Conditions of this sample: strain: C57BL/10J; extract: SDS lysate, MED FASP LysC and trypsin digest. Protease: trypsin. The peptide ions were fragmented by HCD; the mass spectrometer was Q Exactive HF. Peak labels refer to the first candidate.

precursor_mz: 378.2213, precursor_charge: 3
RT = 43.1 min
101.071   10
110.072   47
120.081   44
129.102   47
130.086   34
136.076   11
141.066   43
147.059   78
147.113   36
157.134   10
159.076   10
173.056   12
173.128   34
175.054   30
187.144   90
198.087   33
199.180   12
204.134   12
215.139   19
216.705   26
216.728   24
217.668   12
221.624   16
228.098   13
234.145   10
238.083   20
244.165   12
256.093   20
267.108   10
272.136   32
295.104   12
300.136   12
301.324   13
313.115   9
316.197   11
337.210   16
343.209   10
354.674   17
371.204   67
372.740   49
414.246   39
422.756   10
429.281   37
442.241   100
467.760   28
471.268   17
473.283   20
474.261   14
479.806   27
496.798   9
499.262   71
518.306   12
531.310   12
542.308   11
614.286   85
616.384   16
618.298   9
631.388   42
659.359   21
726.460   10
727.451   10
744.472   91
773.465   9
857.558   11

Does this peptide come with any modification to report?
No modifications to list.

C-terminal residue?
Lysine, K.

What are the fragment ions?
147.113: y1+ +K
234.145: y2+ +S
518.306: y5+ +RGA
631.388: y6+ +L
316.197: y6++
744.472: y7+ +L
372.740: y7++
857.558: y8+ +I
429.281: y8++
479.806: y9++ +T
531.310: y10++ +C
175.054: b2+ +AC
129.102: y1-H2O+
130.086: y1-NH3+
726.460: y7-H2O+
727.451: y7-NH3+
147.059: a2+

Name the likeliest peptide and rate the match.
ACTILLRGASK (confidence 99%)

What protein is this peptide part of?
T-complex protein 1 subunit gamma (Cct3, P80318), residues 371 to 381.

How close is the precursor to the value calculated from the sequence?
The m/z calculates to 378.2217, so the error is -1.2 ppm.